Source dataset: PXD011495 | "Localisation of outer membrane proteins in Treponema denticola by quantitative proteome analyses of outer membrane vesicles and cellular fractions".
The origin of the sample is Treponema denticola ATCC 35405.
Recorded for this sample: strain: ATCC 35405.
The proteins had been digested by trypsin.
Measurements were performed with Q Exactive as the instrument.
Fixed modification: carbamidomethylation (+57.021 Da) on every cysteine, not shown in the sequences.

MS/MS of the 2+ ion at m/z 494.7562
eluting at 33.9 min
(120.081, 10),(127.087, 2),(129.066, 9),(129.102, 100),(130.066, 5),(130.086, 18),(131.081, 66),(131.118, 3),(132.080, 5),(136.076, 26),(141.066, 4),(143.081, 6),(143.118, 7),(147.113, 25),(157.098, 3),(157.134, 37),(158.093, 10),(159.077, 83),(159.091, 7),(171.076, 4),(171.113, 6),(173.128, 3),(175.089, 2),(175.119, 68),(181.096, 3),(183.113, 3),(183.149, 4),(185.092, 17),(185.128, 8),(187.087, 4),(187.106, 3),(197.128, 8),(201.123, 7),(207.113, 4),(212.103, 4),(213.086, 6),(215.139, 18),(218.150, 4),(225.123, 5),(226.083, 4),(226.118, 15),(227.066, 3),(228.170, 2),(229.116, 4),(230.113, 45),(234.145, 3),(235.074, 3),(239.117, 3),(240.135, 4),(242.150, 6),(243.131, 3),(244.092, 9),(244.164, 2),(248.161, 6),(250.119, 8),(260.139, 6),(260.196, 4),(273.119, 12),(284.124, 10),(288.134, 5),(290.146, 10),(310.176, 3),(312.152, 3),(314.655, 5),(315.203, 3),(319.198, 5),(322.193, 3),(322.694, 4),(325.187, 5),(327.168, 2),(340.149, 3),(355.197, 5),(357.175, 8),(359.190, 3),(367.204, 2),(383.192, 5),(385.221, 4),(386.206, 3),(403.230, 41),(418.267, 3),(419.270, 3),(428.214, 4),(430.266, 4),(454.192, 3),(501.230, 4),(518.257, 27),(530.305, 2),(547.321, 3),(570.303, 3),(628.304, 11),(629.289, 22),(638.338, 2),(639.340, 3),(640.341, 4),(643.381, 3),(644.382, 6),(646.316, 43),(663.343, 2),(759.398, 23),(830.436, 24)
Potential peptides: {"SAAIQDIDR": "99%"}
Elemental formula: C40H69N13O16
Share of listed intensity explained: 55%
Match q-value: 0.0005
Fragment assignments: 175.12 is y1 +R; 290.15 is y2 +D; 403.23 is y3 +I; 518.26 is y4 +D; 646.32 is y5 +Q; 759.40 is y6 +I; 830.44 is y7 +A; 159.08 is b2 +SA; 230.11 is b3 +A; 158.09 is y1-17; 273.12 is y2-17; 385.22 is y3-18; 386.21 is y3-17; 501.23 is y4-17; 628.30 is y5-18; 629.29 is y5-17; 314.66 is y5-18(2+); 141.07 is b2-18; 212.10 is b3-18; 325.19 is b4-18; 131.08 is a2; 143.08 is int AA; 157.13 is int AI-28; 185.13 is int AI; 242.15 is int IQ; 244.09 is int QD; 357.18 is int IQD; 428.21 is int AIQD